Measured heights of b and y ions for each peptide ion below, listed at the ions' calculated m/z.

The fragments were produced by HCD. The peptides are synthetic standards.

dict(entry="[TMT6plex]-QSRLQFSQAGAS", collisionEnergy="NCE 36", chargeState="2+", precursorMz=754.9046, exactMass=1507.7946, mz=np.array([106.050, 177.087, 234.108, 305.146, 358.229, 433.204, 445.261, 495.290, 520.236, 538.806, 601.362, 602.835, 638.354, 666.865, 702.383, 714.446, 842.505, 989.573, 1064.548, 1076.605, 1151.580, 1204.664, 1275.701, 1332.722]), height=np.array([4, 6, 2, 3, 10, 2, 3, 6, 1, 18, 7, 79, 46, 100, 38, 5, 8, 7, 3, 13, 11, 12, 4, 6]), ion=["y1", "y2", "y3", "y4", "b1", "y5", "b2", "b6^2", "y6", "b7^2", "b3", "b8^2", "b9^2", "b10^2", "b11^2", "b4", "b5", "b6", "y10", "b7", "y11", "b8", "b9", "b10"])

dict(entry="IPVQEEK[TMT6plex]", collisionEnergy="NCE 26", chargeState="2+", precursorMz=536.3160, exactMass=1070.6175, mz=np.array([211.144, 310.213, 376.276, 381.713, 431.248, 438.271, 479.774, 567.314, 634.361, 762.419, 861.488, 958.541]), height=np.array([15, 11, 10, 9, 4, 6, 100, 3, 27, 30, 18, 4]), ion=["b2", "b3", "y1", "y4^2", "y5^2", "b4", "y6^2", "b5", "y3", "y4", "y5", "y6"])

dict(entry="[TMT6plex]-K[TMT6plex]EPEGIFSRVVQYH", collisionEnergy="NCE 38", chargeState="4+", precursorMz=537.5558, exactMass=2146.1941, mz=np.array([156.077, 294.218, 319.140, 358.739, 407.265, 471.787, 500.297, 501.629, 534.652, 546.267, 556.839, 567.675, 587.428, 610.361, 630.374, 645.336, 664.715, 673.890, 716.471, 801.474, 851.009, 915.038, 1035.537]), height=np.array([100, 4, 9, 22, 2, 7, 17, 14, 5, 1, 13, 11, 2, 26, 5, 1, 6, 4, 1, 1, 2, 3, 1]), ion=["y1", "b1^2", "y2", "b2^2", "b3^2", "b4^2", "b5^2", "b9^3", "b10^3", "y4", "b6^2", "b11^3", "b1", "b12^3", "b7^2", "y5", "b13^3", "b8^2", "b2", "b10^2", "b11^2", "b12^2", "y8"])

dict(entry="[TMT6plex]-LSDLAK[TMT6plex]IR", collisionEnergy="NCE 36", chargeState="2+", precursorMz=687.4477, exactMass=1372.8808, mz=np.array([175.119, 288.203, 343.254, 415.295, 430.286, 516.324, 543.850, 545.313, 600.392, 716.498, 729.434, 829.582, 944.609, 1031.641, 1086.692]), height=np.array([66, 9, 41, 47, 16, 3, 16, 100, 19, 12, 9, 94, 16, 59, 19]), ion=["y1", "y2", "b1", "y5^2", "b2", "y7^2", "b6^2", "b3", "b7^2", "y4", "b5", "y5", "y6", "y7", "b6"])

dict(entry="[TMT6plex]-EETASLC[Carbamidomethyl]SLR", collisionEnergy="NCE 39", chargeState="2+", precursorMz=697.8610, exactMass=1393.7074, mz=np.array([175.119, 288.203, 359.213, 375.235, 488.255, 535.266, 589.303, 648.350, 660.340, 735.382, 747.372, 806.419, 860.456, 907.467, 1020.487, 1036.509, 1107.519, 1220.603]), height=np.array([100, 14, 49, 15, 31, 10, 28, 8, 50, 13, 90, 18, 34, 35, 17, 34, 12, 14]), ion=["y1", "y2", "b1", "y3", "b2", "y4", "b3", "y5", "b4", "y6", "b5", "y7", "b6", "y8", "b7", "y9", "b8", "b9"])

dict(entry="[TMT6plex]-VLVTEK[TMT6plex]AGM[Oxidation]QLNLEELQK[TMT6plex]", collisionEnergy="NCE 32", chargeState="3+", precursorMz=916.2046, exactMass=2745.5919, mz=np.array([329.239, 376.276, 442.323, 504.334, 541.391, 564.873, 600.392, 617.418, 628.903, 642.439, 702.420, 746.461, 766.450, 771.481, 822.992, 875.504, 880.013, 936.555, 988.588, 1001.076, 1065.598, 1102.631, 1103.611, 1122.140, 1153.146, 1186.169, 1209.688, 1215.715]), height=np.array([100, 100, 70, 80, 60, 50, 50, 80, 30, 20, 30, 70, 50, 30, 50, 80, 60, 40, 60, 40, 40, 50, 50, 20, 10, 10, 30, 20]), ion=["b1", "y1", "b2", "y2", "b3", "b6^2", "b7^2", "y3", "b8^2", "b4", "b9^2", "y4", "b10^2", "b5", "b11^2", "y5", "b12^2", "b13^2", "y6", "b14^2", "b15^2", "y7", "y15^2", "b16^2", "y16^2", "b17^2", "y17^2", "y8"])

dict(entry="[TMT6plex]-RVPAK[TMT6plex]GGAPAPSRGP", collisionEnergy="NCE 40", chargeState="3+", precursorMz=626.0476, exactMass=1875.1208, mz=np.array([116.071, 173.092, 329.193, 386.271, 485.340, 505.847, 513.278, 562.869, 598.387, 612.357, 646.914, 681.368, 682.432, 696.401, 745.936, 752.405, 774.475, 809.426, 866.448]), height=np.array([51, 85, 12, 98, 12, 17, 41, 24, 76, 24, 29, 76, 90, 100, 61, 12, 49, 15, 32]), ion=["y1", "y2", "y3", "b1", "b2", "b5^2", "y5", "b7^2", "b8^2", "y11^2", "b9^2", "y7", "b10^2", "y13^2", "y14^2", "y8", "b12^2", "y9", "y10"])

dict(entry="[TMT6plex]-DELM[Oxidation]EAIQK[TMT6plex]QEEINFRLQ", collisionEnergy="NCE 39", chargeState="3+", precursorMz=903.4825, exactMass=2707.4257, mz=np.array([147.076, 260.160, 345.197, 416.262, 474.240, 563.330, 587.324, 677.373, 734.359, 767.433, 790.457, 830.953, 831.462, 888.004, 919.500, 923.523, 934.439, 959.995, 988.044, 1016.537, 1047.523, 1048.542, 1176.601, 1661.917]), height=np.array([20, 20, 85, 11, 100, 14, 60, 19, 6, 17, 33, 4, 18, 11, 30, 16, 8, 5, 11, 7, 7, 22, 19, 5]), ion=["y1", "y2", "b1", "y3", "b2", "y4", "b3", "y5", "b4", "y10^2", "y6", "b10^2", "y11^2", "y12^2", "y7", "y13^2", "b6", "b12^2", "y14^2", "b13^2", "b7", "y8", "y9", "y11"])

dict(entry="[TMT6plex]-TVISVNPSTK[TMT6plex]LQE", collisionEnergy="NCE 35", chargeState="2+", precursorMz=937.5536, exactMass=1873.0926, mz=np.array([331.218, 430.286, 516.300, 543.370, 630.402, 729.471, 743.456, 746.461, 799.998, 843.514, 847.509, 864.027, 934.541, 940.567, 1027.599, 1031.593, 1128.646, 1145.636, 1244.705, 1331.737, 1444.821, 1543.889]), height=np.array([74, 100, 2, 66, 64, 39, 26, 19, 19, 46, 10, 15, 5, 1, 3, 54, 6, 23, 5, 14, 6, 2]), ion=["b1", "b2", "y7^2", "b3", "b4", "b5", "b10^2", "y4", "b11^2", "b6", "y5", "b12^2", "y6", "b7", "b8", "y7", "b9", "y8", "y9", "y10", "y11", "y12"])

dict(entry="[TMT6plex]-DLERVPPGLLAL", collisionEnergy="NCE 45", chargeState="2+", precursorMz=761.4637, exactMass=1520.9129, mz=np.array([132.102, 203.139, 345.197, 458.281, 470.277, 518.803, 547.314, 583.381, 587.324, 603.856, 660.398, 680.434, 695.916, 743.425, 842.493, 935.604, 1064.646, 1093.620, 1177.730, 1206.704]), height=np.array([42, 42, 100, 55, 20, 14, 86, 12, 71, 55, 26, 69, 3, 46, 8, 11, 15, 25, 25, 14]), ion=["y1", "y2", "b1", "b2", "b6^2", "b7^2", "b8^2", "y6", "b3", "b9^2", "b10^2", "y7", "b11^2", "b4", "b5", "y9", "y10", "b8", "y11", "b9"])